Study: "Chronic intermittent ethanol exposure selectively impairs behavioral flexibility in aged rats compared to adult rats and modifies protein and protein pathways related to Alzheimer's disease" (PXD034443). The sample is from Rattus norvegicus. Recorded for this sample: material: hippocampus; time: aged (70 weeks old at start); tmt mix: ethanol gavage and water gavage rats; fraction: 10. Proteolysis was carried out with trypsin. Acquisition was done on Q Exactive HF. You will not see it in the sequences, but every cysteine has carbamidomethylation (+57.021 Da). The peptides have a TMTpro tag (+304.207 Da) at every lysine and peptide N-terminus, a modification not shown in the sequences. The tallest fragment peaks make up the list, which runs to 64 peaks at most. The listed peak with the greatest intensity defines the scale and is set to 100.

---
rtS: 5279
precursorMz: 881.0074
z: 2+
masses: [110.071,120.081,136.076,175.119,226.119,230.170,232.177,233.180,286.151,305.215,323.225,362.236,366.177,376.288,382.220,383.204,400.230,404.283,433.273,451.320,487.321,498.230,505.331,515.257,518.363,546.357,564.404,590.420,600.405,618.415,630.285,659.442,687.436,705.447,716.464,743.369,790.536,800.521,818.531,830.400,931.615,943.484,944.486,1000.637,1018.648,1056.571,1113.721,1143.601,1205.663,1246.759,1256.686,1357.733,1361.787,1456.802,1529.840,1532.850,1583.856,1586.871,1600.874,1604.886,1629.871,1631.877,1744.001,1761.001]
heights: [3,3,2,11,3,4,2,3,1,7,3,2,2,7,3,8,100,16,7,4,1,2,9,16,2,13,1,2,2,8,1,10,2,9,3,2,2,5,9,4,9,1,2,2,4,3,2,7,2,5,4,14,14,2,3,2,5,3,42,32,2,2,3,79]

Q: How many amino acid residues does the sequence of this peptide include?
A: Peptide length = 13 residues.

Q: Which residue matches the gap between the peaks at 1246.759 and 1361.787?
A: Subtraction gives 115.028, which matches the residue mass of aspartate (D) (115.027).

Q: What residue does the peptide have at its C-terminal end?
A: Arginine (R)

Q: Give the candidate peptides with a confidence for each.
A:
1. VTISLLSLDDPQR (0.99)

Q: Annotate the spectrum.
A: [(175.12, "y1+"), (400.23, "y3+"), (515.26, "y4+"), (630.29, "y5+"), (743.37, "y6+"), (830.40, "y7+"), (943.48, "y8+"), (1056.57, "y9+"), (1143.60, "y10+"), (1256.69, "y11+"), (1357.73, "y12+"), (404.28, "b1+"), (505.33, "b2+"), (618.42, "b3+"), (705.45, "b4+"), (818.53, "b5+"), (931.62, "b6+"), (1018.65, "b7+"), (1246.76, "b9+"), (1361.79, "b10+"), (286.15, "y2-NH3+"), (382.22, "y3-H2O+"), (383.20, "y3-NH3+"), (498.23, "y4-NH3+"), (487.32, "b2-H2O+"), (600.41, "b3-H2O+"), (687.44, "b4-H2O+"), (800.52, "b5-H2O+"), (1000.64, "b7-H2O+"), (1113.72, "b8-H2O+"), (376.29, "a1+"), (590.42, "a3+"), (790.54, "a5+"), (1761.00, "precursor+"), (226.12, "internal-PQ"), (305.22, "whole tag"), (944.49, "y8+ iso1")]

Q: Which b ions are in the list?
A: b1, b2, b3, b4, b5, b6, b7, b9 and b10.

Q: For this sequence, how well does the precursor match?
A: The calculated m/z is 881.0075, so the error is -0.1 ppm.

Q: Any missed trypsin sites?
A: The peptide contains none.